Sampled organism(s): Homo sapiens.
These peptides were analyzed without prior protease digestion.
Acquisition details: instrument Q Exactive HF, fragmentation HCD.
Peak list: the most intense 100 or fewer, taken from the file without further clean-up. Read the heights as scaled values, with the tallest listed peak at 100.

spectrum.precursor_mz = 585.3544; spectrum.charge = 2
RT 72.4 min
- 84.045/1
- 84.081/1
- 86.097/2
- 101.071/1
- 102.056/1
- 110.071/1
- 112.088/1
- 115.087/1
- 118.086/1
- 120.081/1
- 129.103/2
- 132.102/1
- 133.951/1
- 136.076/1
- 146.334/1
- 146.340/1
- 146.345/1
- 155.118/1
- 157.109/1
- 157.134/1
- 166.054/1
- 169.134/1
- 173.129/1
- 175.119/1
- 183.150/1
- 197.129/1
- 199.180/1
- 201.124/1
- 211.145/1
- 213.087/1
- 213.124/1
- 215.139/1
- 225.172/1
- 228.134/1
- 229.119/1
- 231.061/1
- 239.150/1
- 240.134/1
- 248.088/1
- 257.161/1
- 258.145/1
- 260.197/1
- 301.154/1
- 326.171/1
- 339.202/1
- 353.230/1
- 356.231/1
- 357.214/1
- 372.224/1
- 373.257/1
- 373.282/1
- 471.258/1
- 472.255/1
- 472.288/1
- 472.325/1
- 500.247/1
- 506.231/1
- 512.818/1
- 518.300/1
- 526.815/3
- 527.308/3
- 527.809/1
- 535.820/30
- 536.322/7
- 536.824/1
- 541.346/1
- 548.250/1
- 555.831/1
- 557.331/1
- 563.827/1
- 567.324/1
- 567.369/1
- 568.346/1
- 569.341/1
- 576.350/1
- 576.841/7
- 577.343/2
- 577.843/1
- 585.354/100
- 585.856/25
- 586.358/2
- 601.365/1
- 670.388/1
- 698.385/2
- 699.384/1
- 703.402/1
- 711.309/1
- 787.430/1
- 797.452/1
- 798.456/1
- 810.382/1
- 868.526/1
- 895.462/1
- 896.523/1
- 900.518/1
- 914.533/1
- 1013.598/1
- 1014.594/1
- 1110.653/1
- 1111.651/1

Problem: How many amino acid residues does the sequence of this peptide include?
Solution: It contains 10 residues.

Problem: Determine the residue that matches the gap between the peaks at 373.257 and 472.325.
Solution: For a gap of 99.068, the match is valine (V), with residue mass 99.068.

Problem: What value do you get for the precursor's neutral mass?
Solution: Using (m/z − 1.00728) × 2, the mass is 1168.694 Da.

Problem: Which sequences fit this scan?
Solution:
1) RLLGEEVVRV (confidence 99%)

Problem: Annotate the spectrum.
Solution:
| m/z | ion |
|---|---|
| 118.086 | y(1)+ |
| 373.257 | y(3)+ |
| 472.325 | y(4)+ |
| 601.365 | y(5)+ |
| 787.430 | y(7)+ |
| 900.518 | y(8)+ |
| 1013.598 | y(9)+ |
| 569.341 | b(5)+ |
| 698.385 | b(6)+ |
| 797.452 | b(7)+ |
| 896.523 | b(8)+ |
| 526.815 | b(9)++ |
| 257.161 | y(2)-NH3+ |
| 356.231 | y(3)-NH3+ |
| 518.300 | b(9)-NH3++ |
| 541.346 | a(5)+ |
| 670.388 | a(6)+ |
| 868.526 | a(8)+ |
| 576.350 | precursor-H2O++ |
| 576.841 | precursor-NH3++ |
| 585.354 | precursor++ |
| 84.045 | immonium E-H2O |
| 86.097 | immonium L/I |
| 102.056 | immonium E |
| 112.088 | immonium R-NH3 |
| 577.343 | precursor-NH3++ iso1 |
| 577.843 | precursor-NH3++ iso2 |
| 585.856 | precursor++ iso1 |
| 586.358 | precursor++ iso2 |
| 699.384 | b(6)+ iso1 |
| 798.456 | b(7)+ iso1 |
| 1014.594 | y(9)+ iso1 |

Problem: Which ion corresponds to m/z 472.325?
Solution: m/z 472.325 is identified as y(4)+, representing the last 4 residues (VVRV), charge 1+.

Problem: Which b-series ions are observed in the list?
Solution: b5, b6, b7, b8 and b9.